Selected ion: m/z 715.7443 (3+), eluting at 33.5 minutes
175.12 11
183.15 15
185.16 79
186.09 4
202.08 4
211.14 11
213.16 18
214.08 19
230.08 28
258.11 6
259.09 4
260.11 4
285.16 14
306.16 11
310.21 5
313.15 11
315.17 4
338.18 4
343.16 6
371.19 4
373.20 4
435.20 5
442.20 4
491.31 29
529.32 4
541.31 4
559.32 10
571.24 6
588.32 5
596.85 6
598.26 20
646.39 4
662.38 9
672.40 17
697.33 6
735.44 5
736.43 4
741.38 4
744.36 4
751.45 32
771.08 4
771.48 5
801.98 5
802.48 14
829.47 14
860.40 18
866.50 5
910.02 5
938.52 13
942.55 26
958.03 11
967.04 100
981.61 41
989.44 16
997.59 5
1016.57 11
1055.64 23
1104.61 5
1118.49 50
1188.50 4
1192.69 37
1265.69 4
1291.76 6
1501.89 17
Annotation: 175.12 is y1 | 338.18 is y2 | 588.32 is y4 | 829.47 is y6 | 942.55 is y7 | 1055.64 is y8 | 1192.69 is y9 | 596.85 is y9^2+ | 1291.76 is y10 | 646.39 is y10^2+ | 1501.89 is y12 | 751.45 is y12^2+ | 801.98 is y13^2+ | 866.50 is y14^2+ | 910.02 is y15^2+ | 938.52 is y16^2+ | 967.04 is y17^2+ | 1016.57 is y18^2+ | 213.16 is b2 | 741.38 is b8 | 958.03 is y17-H2O^2+ | 185.16 is a2 | 183.15 is int PL-CO | 202.08 is int GGS | 211.14 is int PL | 310.21 is int PLV
Best candidate: LVGGSETPLVHIIIQHIYR [firm, 99%]
Calculated monoisotopic mass: 2144.2106 Da; Precursor mass error: +0.2 ppm; From protein: E3 ubiquitin-protein ligase LNX (LNX1, Q8TBB1); Taxon: Homo sapiens; Order not shown by the fragments: I14-Q15, H16-I17

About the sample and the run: Sampled organism(s): Homo sapiens. Sample details: run type: fraction series; strain: Hep3B; material: cells; health: hepatocellular carcinoma; method: Q Exactive, data-dependent LC-MS/MS; fraction: fraction 22. The technique used to fragment the peptides was HCD.